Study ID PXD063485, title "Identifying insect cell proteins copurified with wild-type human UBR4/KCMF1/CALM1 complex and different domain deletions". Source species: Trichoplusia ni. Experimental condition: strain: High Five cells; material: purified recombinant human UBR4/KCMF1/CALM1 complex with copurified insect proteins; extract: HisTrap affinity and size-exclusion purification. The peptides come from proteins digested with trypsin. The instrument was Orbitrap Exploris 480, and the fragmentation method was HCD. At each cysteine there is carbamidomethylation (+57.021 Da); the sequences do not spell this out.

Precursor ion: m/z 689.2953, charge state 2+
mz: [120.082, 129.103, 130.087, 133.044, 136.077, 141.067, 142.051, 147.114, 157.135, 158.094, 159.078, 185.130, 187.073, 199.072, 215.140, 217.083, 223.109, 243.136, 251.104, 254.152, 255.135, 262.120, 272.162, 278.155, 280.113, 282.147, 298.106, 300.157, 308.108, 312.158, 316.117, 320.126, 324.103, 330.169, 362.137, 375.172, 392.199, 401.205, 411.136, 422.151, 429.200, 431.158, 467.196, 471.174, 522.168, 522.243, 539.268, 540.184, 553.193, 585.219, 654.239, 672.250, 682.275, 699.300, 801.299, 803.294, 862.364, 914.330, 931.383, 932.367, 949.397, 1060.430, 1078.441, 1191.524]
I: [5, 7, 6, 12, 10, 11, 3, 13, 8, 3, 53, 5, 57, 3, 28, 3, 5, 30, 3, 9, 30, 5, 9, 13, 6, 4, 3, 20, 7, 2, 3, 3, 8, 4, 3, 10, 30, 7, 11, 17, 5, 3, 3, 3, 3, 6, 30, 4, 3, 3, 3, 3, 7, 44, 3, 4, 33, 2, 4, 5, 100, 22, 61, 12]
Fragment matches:
y1 147.114
y2 278.155
y3 392.199
y4 539.268
y5 699.300
y6 862.364
y7 949.397
y8 1078.441
y9 1191.524
b2 187.073
b3 300.157
b4 429.200
y1-H2O 129.103
y1-NH3 130.087
y3-NH3 375.172
y4-NH3 522.243
y5-NH3 682.275
y7-H2O 931.383
y7-NH3 932.367
y8-H2O 1060.430
b3-H2O 282.147
a2 159.078
a3 272.162
a4 401.205
int(AL-CO) 157.135
int(AL) 185.130
int(ES-H2O) 199.072
int(LE-CO) 215.140
int(ES) 217.083
int(SY-CO) 223.109
int(LE) 243.136
int(SY) 251.104
int(FN) 262.120
int(CF-CO) 280.113
int(CF) 308.108
int(LES-H2O) 312.158
int(YC) 324.103
int(LES) 330.169
int(SYC) 411.136
int(CFN) 422.151
int(YCF) 471.174
int(CFNM) 553.193
int(YCFN) 585.219
immonium F 120.082
immonium C(cam) 133.044
immonium Y 136.077
Match: N[Deamidated]ALESYCFNMK
Assignment confidence: 98%
Could also be: none found
Modified residues: deamidation on N1
Calculated monoisotopic mass: 1376.5741 Da
Observed mass: 1376.576 Da